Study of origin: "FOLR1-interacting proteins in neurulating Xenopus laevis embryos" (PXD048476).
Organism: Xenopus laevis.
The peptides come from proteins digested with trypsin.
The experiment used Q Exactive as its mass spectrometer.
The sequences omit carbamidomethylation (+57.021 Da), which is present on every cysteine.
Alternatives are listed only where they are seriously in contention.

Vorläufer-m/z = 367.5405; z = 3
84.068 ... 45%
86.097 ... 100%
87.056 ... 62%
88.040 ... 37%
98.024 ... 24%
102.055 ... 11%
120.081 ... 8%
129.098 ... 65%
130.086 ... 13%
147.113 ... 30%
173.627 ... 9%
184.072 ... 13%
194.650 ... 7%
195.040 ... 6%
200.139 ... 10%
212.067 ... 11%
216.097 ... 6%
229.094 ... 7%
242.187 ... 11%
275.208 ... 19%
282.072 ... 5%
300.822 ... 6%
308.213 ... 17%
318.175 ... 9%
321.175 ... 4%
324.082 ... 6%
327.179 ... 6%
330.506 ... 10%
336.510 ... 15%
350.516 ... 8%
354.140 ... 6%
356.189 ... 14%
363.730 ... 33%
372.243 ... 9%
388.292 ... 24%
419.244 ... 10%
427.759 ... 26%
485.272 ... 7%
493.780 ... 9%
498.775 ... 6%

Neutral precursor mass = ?
Multiplying (m/z − 1.00728) by 3 gives a neutral mass of 1099.600 Da.

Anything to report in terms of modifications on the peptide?
Modifications to report: none.

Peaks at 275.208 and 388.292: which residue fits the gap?
The two peaks differ by 113.084; this matches leucine or isoleucine (L/I), residue mass 113.084.

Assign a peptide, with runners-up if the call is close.
NNEQNILKK
Confidence in the match: almost certain

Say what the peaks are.
imm(L/I) (86.097), a1 (87.056), imm(E) (102.055), y1-NH3 (130.086), y1 (147.113), y3++ (194.650), b2-NH3 (212.067), b2 (229.094), internal LK (242.187), y2 (275.208), y5++ (308.213), y6-NH3++ (363.730), y6++ (372.243), y3 (388.292), y7-H2O++ (427.759), y8-NH3++ (485.272)